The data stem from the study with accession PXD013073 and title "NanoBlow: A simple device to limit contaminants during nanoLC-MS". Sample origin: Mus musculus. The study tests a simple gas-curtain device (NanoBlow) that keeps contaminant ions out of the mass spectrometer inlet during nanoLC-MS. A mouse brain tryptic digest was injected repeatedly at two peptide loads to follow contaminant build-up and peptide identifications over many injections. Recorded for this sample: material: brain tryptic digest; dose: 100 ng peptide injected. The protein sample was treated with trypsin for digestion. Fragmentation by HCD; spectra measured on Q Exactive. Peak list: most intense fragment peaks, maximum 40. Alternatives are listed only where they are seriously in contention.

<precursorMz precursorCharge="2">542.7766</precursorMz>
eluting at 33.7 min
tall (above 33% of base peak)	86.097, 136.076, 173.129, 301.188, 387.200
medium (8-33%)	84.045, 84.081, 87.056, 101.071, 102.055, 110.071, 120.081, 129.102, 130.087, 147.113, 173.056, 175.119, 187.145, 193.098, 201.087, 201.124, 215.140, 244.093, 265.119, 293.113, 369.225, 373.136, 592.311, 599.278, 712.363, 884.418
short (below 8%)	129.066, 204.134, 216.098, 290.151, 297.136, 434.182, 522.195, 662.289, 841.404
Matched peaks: 147.113 y1; 204.134 y2; 301.188 y3; 592.311 y5; 884.418 y7; 201.124 b2; 129.102 y1-18; 130.087 y1-17; 173.129 a2; 265.119 int(YE-28); 293.113 int(YE); 84.045 imm. E-18; 84.081 imm. K-17; 86.097 imm. L/I; 101.071 imm. Q; 102.055 imm. E; 136.076 imm. Y
Possible peptides:
#1 SIYEYQPGK | 99%
Calculated monoisotopic mass: 1083.5237 Da
Error: +13.8 ppm
Explained intensity: 62%
From protein: Sorbin and SH3 domain-containing protein 1 (Sorbs1, Q62417)
Position in protein: 323-331
Residues the ladder does not order: S1-I2, Y3-E4, Y5-Q6
Probable second peptide in the scan: DGAELPDPDR (2+, m/z 542.75): 173.056 b2; 175.119 y1; 244.093 b3; 373.136 b4; 387.200 y3; 599.278 y5; 712.363 y6; 841.404 y7